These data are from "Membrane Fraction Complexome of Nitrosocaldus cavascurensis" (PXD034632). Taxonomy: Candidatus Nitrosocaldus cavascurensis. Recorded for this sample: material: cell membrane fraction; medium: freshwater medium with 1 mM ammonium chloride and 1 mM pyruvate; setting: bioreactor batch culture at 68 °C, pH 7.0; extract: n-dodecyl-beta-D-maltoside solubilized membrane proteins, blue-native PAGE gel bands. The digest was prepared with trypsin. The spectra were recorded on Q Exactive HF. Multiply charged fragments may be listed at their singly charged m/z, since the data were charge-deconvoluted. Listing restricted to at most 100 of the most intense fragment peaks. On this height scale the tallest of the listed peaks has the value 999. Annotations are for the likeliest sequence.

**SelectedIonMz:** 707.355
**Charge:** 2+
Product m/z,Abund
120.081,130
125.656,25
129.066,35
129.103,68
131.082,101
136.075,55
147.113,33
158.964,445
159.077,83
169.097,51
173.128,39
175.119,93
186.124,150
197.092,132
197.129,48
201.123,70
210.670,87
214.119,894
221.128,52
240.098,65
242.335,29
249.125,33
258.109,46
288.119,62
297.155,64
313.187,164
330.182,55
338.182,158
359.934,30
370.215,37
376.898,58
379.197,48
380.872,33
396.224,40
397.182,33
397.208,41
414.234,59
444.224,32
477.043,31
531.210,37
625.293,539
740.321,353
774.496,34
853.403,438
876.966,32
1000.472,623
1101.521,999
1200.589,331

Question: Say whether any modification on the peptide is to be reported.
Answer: Negative.

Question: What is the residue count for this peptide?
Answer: 12 residues in total.

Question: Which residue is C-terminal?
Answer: R = arginine.

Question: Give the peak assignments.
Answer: {"175.119": "y1", "338.182": "y2", "625.293": "y5", "740.321": "y6", "853.403": "y7", "1000.472": "y8", "1101.521": "y9", "1200.589": "y10", "214.119": "b2", "313.187": "b3", "414.234": "b4", "197.092": "b2-NH3", "396.224": "b4-H2O", "397.208": "b4-NH3", "186.124": "a2", "131.082": "int GT-CO", "159.077": "int GT", "173.128": "int VT-CO", "201.123": "int VT", "221.128": "int TF-CO", "249.125": "int TF", "288.119": "int GTE", "120.081": "immonium F", "136.075": "immonium Y"}

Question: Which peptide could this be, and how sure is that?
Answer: VNVTFLDGTEYR
P(correct): 99%

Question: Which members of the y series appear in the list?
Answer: y1, y2, y5, y6, y7, y8, y9 and y10.

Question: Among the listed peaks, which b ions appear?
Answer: b2, b3 and b4.

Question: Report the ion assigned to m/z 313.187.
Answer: It is b3 at m/z 313.187: the first 3 residues (VNV), charge 1+.

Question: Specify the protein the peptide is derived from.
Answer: 2-alkenal reductase (NCAV_1083, A0A2K5ARH5), residues 124 to 135.